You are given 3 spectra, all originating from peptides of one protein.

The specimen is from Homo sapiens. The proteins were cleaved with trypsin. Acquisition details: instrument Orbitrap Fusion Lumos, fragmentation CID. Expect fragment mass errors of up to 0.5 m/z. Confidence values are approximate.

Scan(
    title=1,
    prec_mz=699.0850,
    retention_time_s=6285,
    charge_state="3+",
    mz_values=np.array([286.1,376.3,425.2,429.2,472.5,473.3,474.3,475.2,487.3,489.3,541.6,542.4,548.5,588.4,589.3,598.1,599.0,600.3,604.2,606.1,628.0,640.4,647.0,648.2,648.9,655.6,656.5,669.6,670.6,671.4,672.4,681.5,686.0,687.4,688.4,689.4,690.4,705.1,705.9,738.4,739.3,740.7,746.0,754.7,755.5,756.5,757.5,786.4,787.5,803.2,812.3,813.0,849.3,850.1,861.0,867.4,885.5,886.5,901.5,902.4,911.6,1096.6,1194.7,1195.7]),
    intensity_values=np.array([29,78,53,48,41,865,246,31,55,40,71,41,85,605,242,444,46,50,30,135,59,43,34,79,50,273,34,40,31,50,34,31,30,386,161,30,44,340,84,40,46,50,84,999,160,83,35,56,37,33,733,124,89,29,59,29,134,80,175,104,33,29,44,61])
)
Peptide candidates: {"DVAIK(tmt)EPLVDVVDPK(tmt)": "99%"}
Matched peaks:
b12^2+: 754.7
y2: 473.3
b13^2+: 812.3
y3: 588.4
b9^2+: 598.1
y4: 687.4
b11^2+: 705.1
b10^2+: 655.6
y2 M+1: 474.3
y3 M+1: 589.3
y6: 901.5
y4 M+1: 688.4
y9^2+: 606.1
b6: 885.5
y6 M+1: 902.4
y11^2+: 849.3
b8^2+ or y8-18^2+: 548.5
b6 M+1: 886.5
y1: 376.3
y5: 786.4
b9: 1194.7
b3: 286.1
y8-17: 1096.6

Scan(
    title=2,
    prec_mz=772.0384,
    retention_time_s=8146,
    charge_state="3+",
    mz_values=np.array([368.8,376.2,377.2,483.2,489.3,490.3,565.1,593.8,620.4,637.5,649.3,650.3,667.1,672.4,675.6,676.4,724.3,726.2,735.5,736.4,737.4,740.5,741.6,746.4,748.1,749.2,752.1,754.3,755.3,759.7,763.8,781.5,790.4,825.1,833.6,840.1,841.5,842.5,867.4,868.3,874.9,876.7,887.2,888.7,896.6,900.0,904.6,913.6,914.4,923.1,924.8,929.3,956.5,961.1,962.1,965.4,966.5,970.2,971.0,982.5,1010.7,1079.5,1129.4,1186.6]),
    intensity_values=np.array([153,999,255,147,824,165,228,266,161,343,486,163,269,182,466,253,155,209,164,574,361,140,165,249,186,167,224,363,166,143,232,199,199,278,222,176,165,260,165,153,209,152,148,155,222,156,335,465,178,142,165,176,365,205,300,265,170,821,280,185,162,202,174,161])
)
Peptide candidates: {"IHWWENVYGFDMSC(cam)IK(tmt)": "99%"}
Matched peaks:
y1: 376.2
y2: 489.3
b15^2+: 970.2
y4: 736.4
y3: 649.3
y9^2+: 675.6
b14^2+: 913.6
b7: 965.4
y1 M+1: 377.2
b13^2+: 833.6
b15-18^2+: 961.1
y6: 982.5
y7: 1129.4
b7 M+1: 966.5
y2 M+1: 490.3
y5: 867.4
y3 M+1: 650.3
y8: 1186.6
b11^2+ or a5: 724.3
y4^2+: 368.8
b7^2+: 483.2

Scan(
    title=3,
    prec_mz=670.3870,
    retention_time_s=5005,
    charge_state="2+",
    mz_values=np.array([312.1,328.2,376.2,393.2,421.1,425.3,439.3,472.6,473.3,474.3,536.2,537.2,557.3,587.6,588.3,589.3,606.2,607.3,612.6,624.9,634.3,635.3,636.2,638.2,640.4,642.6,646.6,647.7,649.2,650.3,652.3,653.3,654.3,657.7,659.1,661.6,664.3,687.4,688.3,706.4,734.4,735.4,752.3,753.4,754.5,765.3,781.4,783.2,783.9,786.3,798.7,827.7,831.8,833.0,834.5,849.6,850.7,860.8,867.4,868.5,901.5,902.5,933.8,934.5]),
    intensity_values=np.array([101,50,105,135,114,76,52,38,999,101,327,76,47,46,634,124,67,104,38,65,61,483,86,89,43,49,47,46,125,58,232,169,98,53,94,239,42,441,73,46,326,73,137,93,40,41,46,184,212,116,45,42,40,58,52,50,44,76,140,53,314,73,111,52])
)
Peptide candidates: {"EPLVDVVDPK(tmt)": "99%"}
Matched peaks:
y2: 473.3
y3: 588.3
b6-18: 635.3
y4: 687.4
b5-18: 536.2
b7-18: 734.4
y6: 901.5
precursor-18^2+: 661.6
b8: 867.4
b7: 752.3
y3 M+1: 589.3
y5: 786.3
b4-18: 421.1
y1: 376.2
a3: 312.1
y2 M+1: 474.3
b6-18 M+1: 636.2
b5-18 M+1: 537.2
y4 M+1: 688.3
y6 M+1: 902.5
b7-18 M+1: 735.4
b8 M+1: 868.5
b4: 439.3
y8^2+: 557.3

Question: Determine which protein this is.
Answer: Protein arginine N-methyltransferase 1 (PRMT1, Q99873).

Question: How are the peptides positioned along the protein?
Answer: IHWWENVYGFDMSCIK (213-228), DVAIKEPLVDVVDPK (229-243), EPLVDVVDPK (234-243).

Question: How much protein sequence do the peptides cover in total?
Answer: 31 of its 371 residues (8%).